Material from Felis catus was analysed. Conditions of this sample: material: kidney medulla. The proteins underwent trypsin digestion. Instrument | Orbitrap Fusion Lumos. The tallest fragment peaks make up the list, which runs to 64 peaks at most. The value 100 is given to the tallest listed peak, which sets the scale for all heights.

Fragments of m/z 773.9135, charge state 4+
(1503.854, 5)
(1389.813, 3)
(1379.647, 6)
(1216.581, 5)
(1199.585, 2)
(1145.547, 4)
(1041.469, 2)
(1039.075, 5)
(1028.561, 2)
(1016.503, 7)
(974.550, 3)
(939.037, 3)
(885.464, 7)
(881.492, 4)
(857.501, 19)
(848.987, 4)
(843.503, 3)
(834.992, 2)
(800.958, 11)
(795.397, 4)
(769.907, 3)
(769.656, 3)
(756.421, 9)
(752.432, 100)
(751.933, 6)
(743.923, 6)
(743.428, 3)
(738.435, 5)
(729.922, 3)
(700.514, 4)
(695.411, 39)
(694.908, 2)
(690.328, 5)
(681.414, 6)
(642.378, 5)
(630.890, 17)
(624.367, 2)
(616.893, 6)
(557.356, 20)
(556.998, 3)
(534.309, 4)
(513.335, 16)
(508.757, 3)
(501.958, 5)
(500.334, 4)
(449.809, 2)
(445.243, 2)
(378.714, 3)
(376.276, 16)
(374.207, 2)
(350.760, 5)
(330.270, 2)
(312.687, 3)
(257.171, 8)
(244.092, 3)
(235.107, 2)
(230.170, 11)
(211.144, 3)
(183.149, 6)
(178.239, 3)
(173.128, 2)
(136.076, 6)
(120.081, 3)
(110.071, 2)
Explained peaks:
- 376.276: y1
- 513.335: y2
- 257.171: y2^2
- 642.378: y3
- 756.421: y4
- 378.714: y4^2
- 885.464: y5
- 1016.503: y6
- 508.757: y6^2
- 1145.547: y7
- 1216.581: y8
- 1379.647: y9
- 690.328: y9^2
- 795.397: y11^2
- 700.514: b2
- 350.760: b2^2
- 449.809: b4^2
- 500.334: b5^2
- 557.356: b6^2
- 630.890: b7^2
- 1389.813: b8
- 695.411: b8^2
- 1503.854: b9
- 752.432: b9^2
- 800.958: b10^2
- 857.501: b11^2
- 939.037: b12^2
- 974.550: b13^2
- 1039.075: b14^2
- 624.367: y3-H2O
- 312.687: y3-H2O^2
- 743.428: b9-H2O^2
- 743.923: b9-NH3^2
- 848.987: b11-NH3^2
- 769.656: p-NH3^4
- 183.149: PI-CO internal
- 211.144: PI internal
- 235.107: YA internal
- 244.092: EN internal
- 374.207: PIY internal
- 445.243: PIYA internal
- 110.071: imm H
- 120.081: imm F
- 136.076: imm Y
- 230.170: tag ion
- 769.907: p-NH3^4 13C
Putative IDs:
- [TMT6plex]-LK[TMT6plex]PTTNFENPIYAEMENEHK[TMT6plex] (confidence 99%)
Molecular formula: C130[13C]12H221N30[15N]3O41S | Monoisotopic mass: 3091.6257 Da | Error: -0.3 ppm | Bond coverage: 17 of 19 | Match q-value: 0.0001 | Protein's organism: Felis catus | Neutral mass: 3091.625 Da | Order taken from the database: L1-K2, P3-T4